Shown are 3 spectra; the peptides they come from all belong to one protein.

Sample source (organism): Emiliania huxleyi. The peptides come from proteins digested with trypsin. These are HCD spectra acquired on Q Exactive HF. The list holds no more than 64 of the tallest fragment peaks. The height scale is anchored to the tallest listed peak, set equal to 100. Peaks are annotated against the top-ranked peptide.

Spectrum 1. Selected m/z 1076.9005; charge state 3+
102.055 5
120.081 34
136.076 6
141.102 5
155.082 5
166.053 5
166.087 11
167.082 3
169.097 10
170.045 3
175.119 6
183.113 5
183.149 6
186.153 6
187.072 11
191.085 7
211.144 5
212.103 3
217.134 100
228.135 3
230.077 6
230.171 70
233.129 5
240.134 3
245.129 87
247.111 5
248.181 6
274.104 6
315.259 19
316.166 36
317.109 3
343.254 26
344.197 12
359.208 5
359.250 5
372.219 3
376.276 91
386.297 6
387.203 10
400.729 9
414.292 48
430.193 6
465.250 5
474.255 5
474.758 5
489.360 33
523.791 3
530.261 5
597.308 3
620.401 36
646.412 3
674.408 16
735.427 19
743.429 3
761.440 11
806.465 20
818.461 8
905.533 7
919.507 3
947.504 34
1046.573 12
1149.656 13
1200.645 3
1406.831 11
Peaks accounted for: 217.134 (internal PF-CO) | 376.276 (y1) | 245.129 (internal PF) | 230.171 (tag ion) | 414.292 (b2) | 316.166 (internal APF) | 620.401 (y3) | 120.081 (immonium F) | 947.504 (b7) | 489.360 (y2) | 343.254 (b1) | 806.465 (y5) | 735.427 (y4) | 315.259 (a1) | 674.408 (b4) | 1149.656 (y8) | 1046.573 (b8) | 344.197 (internal PFV) | 187.072 (internal GE) | 761.440 (b5) | 387.203 (internal APFA) | 169.097 (internal AP) | 818.461 (b6) | 905.533 (y6) | 183.149 (internal LP-CO) | 386.297 (a2) | 230.077 (internal DN) | 136.076 (immonium Y) | 274.104 (internal SGE) | 430.193 (internal SDNL) | 141.102 (internal AP-CO) | 530.261 (internal PFVAD) | 247.111 (internal VM[Oxidation]) | 211.144 (internal LP) | 359.208 (y4-H2O++) | 102.055 (immonium E) | 359.250 (y1-NH3) | 228.135 (internal NL) | 646.412 (a4) | 919.507 (a7) | 743.429 (b5-H2O) | 317.109 (internal SDN) | 1200.645 (b10-CH4SO)
Best hit: [TMT6plex]-IAPYSGEVM[Oxidation]APFAASDNLPFVADMLK[TMT6plex] (99%)

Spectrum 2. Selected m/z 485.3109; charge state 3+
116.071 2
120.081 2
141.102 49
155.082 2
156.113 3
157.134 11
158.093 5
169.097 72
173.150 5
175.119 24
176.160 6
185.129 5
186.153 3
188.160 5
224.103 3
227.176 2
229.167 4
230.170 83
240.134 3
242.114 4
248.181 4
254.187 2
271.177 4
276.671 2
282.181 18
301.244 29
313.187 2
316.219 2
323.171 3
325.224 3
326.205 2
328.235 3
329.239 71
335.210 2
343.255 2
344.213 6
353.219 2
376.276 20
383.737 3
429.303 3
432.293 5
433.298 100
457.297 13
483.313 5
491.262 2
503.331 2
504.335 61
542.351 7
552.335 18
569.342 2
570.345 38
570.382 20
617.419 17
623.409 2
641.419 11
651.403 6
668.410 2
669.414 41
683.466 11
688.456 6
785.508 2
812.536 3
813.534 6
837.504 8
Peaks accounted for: 433.298 (y2) | 230.170 (tag ion) | 169.097 (internal PA) | 329.239 (b1) | 504.335 (y3) | 141.102 (internal PA-CO) | 669.414 (b5) | 570.345 (b4) | 301.244 (a1) | 376.276 (y1) | 552.335 (b4-H2O) | 282.181 (internal PAL) | 617.419 (y4) | 641.419 (a5) | 157.134 (internal AL-CO) | 837.504 (b7) | 542.351 (a4) | 651.403 (b5-H2O) | 688.456 (y5) | 483.313 (b3) | 185.129 (internal AL) | 242.114 (internal PGS) | 224.103 (internal PGS-H2O) | 155.082 (internal PG) | 313.187 (internal ALAG) | 785.508 (y6) | 353.219 (internal PALA)
Best hit: [TMT6plex]-VPGSVPALAGK[TMT6plex] (99%)

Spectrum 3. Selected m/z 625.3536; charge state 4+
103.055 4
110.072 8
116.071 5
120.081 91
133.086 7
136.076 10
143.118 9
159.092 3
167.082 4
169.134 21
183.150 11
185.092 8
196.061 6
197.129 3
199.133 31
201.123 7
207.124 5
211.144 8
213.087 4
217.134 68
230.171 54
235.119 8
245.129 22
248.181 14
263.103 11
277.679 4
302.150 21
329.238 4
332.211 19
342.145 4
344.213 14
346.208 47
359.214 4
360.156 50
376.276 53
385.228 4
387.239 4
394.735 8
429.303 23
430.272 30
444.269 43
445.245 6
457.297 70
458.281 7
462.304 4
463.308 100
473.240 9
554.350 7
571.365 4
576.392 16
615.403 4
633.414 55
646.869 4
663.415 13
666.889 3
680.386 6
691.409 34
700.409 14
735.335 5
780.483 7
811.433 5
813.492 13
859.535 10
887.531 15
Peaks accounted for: 463.308 (y2) | 120.081 (immonium F) | 457.297 (b3) | 217.134 (internal PF-CO) | 633.414 (y4) | 230.171 (tag ion) | 376.276 (y1) | 360.156 (internal PFD) | 346.208 (b5++) | 444.269 (b7++) | 691.409 (b5) | 429.303 (a3) | 245.129 (internal PF) | 302.150 (internal PFG) | 169.134 (internal PV-CO) | 576.392 (y3) | 887.531 (b7) | 344.213 (b2) | 663.415 (a5) | 263.103 (internal FD) | 183.150 (internal IP-CO) | 859.535 (a7) | 473.240 (internal PFDL) | 394.735 (b6++) | 110.072 (immonium H) | 235.119 (internal PH) | 211.144 (internal IP) | 185.092 (internal DP-CO) | 554.350 (b4) | 780.483 (y5) | 201.123 (internal LS) | 680.386 (b11++) | 735.335 (internal PFDLFD) | 207.124 (internal PH-CO) | 811.433 (b13++) | 213.087 (internal DP) | 615.403 (y4-H2O) | 197.129 (internal PV)
Best hit: [TMT6plex]-GGIPHPVPFDLFDPFGLSK[TMT6plex] (99%)

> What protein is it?
Light harvesting protein (Lhcf24, R1DAV6).

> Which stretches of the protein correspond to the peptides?
GGIPHPVPFDLFDPFGLSK (176-194), VPGSVPALAGK (228-238), IAPYSGEVMAPFAASDNLPFVADMLK (239-264).

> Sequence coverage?
56 of 268 residues; coverage 21%.